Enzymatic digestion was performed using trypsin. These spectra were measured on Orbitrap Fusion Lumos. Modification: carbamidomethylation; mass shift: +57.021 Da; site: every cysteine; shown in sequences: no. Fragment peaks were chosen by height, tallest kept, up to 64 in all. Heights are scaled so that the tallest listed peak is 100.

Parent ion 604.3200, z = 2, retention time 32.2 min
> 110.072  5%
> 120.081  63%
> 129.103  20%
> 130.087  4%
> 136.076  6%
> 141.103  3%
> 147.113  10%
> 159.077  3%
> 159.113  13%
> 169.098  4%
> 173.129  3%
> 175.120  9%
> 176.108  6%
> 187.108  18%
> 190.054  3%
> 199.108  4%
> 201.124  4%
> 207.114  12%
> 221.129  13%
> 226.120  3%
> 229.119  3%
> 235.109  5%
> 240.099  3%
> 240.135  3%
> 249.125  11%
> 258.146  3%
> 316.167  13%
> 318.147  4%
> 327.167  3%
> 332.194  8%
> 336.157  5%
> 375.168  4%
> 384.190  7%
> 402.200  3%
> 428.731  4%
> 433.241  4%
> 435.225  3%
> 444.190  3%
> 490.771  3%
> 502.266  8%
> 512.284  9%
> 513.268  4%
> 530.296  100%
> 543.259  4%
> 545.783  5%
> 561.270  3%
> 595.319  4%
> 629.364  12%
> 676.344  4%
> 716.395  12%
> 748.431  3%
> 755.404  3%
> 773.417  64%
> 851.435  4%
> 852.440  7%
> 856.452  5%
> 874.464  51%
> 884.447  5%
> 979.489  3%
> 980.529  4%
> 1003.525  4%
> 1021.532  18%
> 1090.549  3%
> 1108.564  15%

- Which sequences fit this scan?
  VSFTGSVPTGQK
ID confidence: 99%

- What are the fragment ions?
  147.113 (y1), 332.194 (y3), 433.241 (y4), 530.296 (y5), 629.364 (y6), 716.395 (y7), 773.417 (y8), 874.464 (y9), 1021.532 (y10), 1108.564 (y11), 187.108 (b2), 435.225 (b4), 129.103 (y1-H2O), 130.087 (y1-NH3), 258.146 (y2-NH3), 512.284 (y5-H2O), 513.268 (y5-NH3), 755.404 (y8-H2O), 856.452 (y9-H2O), 428.731 (y9-H2O²⁺), 1003.525 (y10-H2O), 502.266 (y10-H2O²⁺), 1090.549 (y11-H2O), 545.783 (y11-H2O²⁺), 169.098 (b2-H2O), 316.167 (b3-H2O), 561.270 (b6-H2O), 159.113 (a2), 595.319 (precursor-H2O²⁺), 159.077 (TG internal), 199.108 (PT internal), 207.114 (SF-CO internal), 221.129 (FT-CO internal), 235.109 (SF internal), 249.125 (FT internal), 318.147 (SFT-H2O internal), 336.157 (SFT internal), 384.190 (PTGQ internal), 120.081 (imm F)

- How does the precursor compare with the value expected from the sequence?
  The theoretical value, m/z 604.3195, yields a relative error of +0.8 ppm.

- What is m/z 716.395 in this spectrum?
  The peak at m/z 716.395 is the ion y7, which here means the last 7 residues (SVPTGQK), charge 1+.

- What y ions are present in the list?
  y1, y3, y4, y5, y6, y7, y8, y9, y10 and y11.

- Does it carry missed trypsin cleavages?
  Missed sites: 0.